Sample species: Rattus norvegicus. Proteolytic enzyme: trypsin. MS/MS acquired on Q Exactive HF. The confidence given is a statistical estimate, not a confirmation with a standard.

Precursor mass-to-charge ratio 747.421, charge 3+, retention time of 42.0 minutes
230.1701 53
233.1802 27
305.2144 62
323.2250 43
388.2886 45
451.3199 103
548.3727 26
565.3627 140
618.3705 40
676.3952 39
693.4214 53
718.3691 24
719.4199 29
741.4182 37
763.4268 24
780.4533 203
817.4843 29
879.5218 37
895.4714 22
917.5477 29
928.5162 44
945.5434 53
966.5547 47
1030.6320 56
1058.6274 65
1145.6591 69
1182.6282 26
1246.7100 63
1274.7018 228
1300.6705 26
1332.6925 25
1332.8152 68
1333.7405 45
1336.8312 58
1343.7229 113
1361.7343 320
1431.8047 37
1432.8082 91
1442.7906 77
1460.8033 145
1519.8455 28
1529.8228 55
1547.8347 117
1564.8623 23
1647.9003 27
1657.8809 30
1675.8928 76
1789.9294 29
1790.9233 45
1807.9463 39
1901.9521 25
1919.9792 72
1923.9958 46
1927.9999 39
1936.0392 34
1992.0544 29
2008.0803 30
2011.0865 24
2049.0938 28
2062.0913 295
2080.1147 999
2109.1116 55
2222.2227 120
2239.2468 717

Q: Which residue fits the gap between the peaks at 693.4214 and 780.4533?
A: The residue mass of serine (S) is 87.0320, which matches the gap of 87.0319.

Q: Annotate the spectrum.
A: y1 +K(tmtpro) 451.3199 | y2 +N 565.3627 | y3 +Q 693.4214 | y4 +S 780.4533 | y5 +V 879.5218 | y6 +S 966.5547 | y8 +SE 1182.6282 | b4 817.4843 | b5 +Q 945.5434 | b6 +L 1058.6274 | b7 +S 1145.6591 | b8 +E 1274.7018 | b9 +S 1361.7343 | b10 +V 1460.8033 | b11 +S 1547.8347 | b12 +Q 1675.8928 | b13 +N 1789.9294 | b13++ 895.4714 | y3-NH3 676.3952 | y4-NH3 763.4268 | b5-NH3 928.5162 | b9-H2O 1343.7229 | b10-H2O 1442.7906 | b11-H2O 1529.8228 | b12-H2O 1657.8809 | a5 917.5477 | a6 1030.6320 | a8 1246.7100 | a9 1333.7405 | a10 1432.8082 | a11 1519.8455 | a12 1647.9003 | prec-H2O+++ 741.4182 | whole tag 305.2144 | b13 isotope 1790.9233

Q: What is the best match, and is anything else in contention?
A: (tmtpro)-LRENQLSESVSQNK(tmtpro)
Probability: 0.99

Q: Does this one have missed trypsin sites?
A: 1; cleavage was missed after R2.